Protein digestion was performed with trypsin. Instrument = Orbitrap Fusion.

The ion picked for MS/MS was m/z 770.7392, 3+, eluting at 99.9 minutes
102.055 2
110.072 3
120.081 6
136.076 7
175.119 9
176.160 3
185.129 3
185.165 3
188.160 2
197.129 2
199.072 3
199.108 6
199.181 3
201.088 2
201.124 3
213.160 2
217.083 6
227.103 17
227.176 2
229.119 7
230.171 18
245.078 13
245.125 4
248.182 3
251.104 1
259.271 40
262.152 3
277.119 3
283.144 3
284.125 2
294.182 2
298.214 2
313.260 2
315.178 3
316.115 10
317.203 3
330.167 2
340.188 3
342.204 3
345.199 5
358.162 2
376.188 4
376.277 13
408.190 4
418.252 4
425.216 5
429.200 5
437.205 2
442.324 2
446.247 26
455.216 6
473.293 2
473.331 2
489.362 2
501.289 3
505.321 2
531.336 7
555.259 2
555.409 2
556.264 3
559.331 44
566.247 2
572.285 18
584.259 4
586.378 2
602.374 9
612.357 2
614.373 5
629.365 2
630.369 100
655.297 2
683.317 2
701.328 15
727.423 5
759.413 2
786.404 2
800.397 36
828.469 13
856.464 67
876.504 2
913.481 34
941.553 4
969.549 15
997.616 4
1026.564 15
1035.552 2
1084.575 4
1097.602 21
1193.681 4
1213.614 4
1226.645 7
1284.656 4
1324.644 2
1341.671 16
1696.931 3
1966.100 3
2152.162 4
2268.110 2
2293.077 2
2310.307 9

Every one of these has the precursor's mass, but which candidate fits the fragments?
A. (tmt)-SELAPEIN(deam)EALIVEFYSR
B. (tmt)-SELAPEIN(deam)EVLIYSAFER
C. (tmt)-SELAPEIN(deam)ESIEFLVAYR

Best fit: A
b and y ions matched: 21 for A, 13 for B and 13 for C.

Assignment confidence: firm, 99%
Annotated peaks:
- 175.119: y1
- 262.152: y2
- 425.216: y3
- 572.285: y4
- 701.328: y5
- 800.397: y6
- 913.481: y7
- 1026.564: y8
- 1097.602: y9
- 1226.645: y10
- 1341.671: y11
- 317.203: b1
- 446.247: b2
- 559.331: b3
- 630.369: b4
- 727.423: b5
- 856.464: b6
- 969.549: b7
- 1084.575: b8
- 1213.614: b9
- 1284.656: b10
- 245.125: y2-NH3
- 408.190: y3-NH3
- 555.259: y4-NH3
- 683.317: y5-H2O
- 1324.644: y11-NH3
- 612.357: b4-H2O
- 418.252: a2
- 531.336: a3
- 602.374: a4
- 828.469: a6
- 941.553: a7
- 185.129: internal LA
- 185.165: internal IV-CO
- 199.108: internal PE-CO
- 199.181: internal LI-CO
- 201.088: internal EA
- 201.124: internal IN(deam)-CO
- 213.160: internal IV
- 217.083: internal N(deam)E-CO
- 227.103: internal PE
- 227.176: internal LI
- 229.119: internal IN(deam)
- 245.078: internal N(deam)E
- 251.104: internal YS
- 277.119: internal EF
- 298.214: internal ALI
- 316.115: internal N(deam)EA
- 340.188: internal PEI
- 342.204: internal IVE
- 358.162: internal EIN(deam)
- 376.188: internal VEF
- 429.200: internal IN(deam)EA
- 455.216: internal PEIN(deam)
- 584.259: internal PEIN(deam)E
- 655.297: internal PEIN(deam)EA
- 102.055: immonium E
- 120.081: immonium F
- 136.076: immonium Y
- 230.171: tag ion